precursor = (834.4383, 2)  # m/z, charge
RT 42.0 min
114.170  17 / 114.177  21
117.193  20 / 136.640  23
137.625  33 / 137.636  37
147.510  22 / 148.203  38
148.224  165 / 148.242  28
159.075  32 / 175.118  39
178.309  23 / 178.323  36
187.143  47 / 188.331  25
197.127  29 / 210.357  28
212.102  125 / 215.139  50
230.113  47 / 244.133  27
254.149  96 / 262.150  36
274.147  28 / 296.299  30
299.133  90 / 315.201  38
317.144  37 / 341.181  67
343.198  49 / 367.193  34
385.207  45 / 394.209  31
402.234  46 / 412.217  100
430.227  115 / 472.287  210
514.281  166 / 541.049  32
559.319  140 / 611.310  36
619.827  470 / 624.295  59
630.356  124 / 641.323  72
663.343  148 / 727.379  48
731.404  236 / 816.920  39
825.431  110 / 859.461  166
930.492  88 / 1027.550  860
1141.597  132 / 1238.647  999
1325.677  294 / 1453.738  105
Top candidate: LTGASPNPAQTASPLSR - 99%
Formula: C70H118N22O25 | Stretches of unproven order: L1-T2, G3-A4, P14-L15
Peaks accounted for: 159.075 [internal TG], 175.118 [y1], 187.143 [a2], 197.127 [b2-H2O], 212.102 [internal PN], 215.139 [b2], 230.113 [internal QT], 254.149 [b3-H2O], 262.150 [y2], 299.133 [internal SPN], 315.201 [a4], 317.144 [internal TGAS], 343.198 [b4], 385.207 [internal SPLS], 402.234 [a5], 412.217 [b5-H2O], 430.227 [b5], 472.287 [y4], 514.281 [y10(2+)], 559.319 [y5], 611.310 [y12-NH3(2+)], 619.827 [y12(2+)], 624.295 [b7-NH3], 630.356 [y6], 641.323 [b7], 663.343 [y13(2+)], 731.404 [y7], 825.431 [precursor-H2O(2+)], 859.461 [y8], 930.492 [y9], 1027.550 [y10], 1141.597 [y11], 1238.647 [y12], 1325.677 [y13], 1453.738 [y15]

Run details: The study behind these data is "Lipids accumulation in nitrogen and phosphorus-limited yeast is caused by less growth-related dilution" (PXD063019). Species listed for the study: Yarrowia lipolytica and Rhodotorula toruloides. Recorded for this sample: strain: IFO0880; material: cells; method: label-free data-dependent acquisition, Orbitrap Fusion Lumos. The proteins were cleaved with trypsin. The technique used to fragment the peptides was HCD.